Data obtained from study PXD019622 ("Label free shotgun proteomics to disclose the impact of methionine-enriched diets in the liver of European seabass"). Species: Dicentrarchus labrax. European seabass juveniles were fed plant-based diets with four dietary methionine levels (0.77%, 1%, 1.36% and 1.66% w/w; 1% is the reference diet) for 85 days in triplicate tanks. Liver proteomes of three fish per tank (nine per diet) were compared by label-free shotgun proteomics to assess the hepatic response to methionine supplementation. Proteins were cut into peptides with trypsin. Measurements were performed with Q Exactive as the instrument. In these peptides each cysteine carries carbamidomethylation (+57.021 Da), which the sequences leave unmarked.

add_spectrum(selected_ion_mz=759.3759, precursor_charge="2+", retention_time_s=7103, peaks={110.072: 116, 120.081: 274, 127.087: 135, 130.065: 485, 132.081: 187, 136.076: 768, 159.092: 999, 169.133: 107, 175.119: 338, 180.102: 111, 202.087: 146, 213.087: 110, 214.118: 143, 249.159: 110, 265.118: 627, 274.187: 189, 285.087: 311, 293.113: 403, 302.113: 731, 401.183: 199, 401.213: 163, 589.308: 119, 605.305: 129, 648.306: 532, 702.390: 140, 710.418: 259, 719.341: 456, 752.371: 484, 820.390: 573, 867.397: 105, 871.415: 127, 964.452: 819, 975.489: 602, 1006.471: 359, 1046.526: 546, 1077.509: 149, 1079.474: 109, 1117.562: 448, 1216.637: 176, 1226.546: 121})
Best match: WDVAAGSELWEVR
Match probability: 99%
Mods: none
Chemical formula: C69H100N18O21
Share of listed intensity explained: 36%
Source protein: Eukaryotic translation initiation factor 2A (eif2a, A0A8C4GH77)
Protein positions: 399-411
Species: Dicentrarchus labrax
Peak labels: 159.092 (Imm-W); 175.119 (y1); 274.187 (y2); 302.113 (b2); 401.183 (b3); 589.308 (y4); 702.390 (y5); 975.489 (y8); 1046.526 (y9); 1117.562 (y10); 1216.637 (y11); 1226.546 (b11-H2O)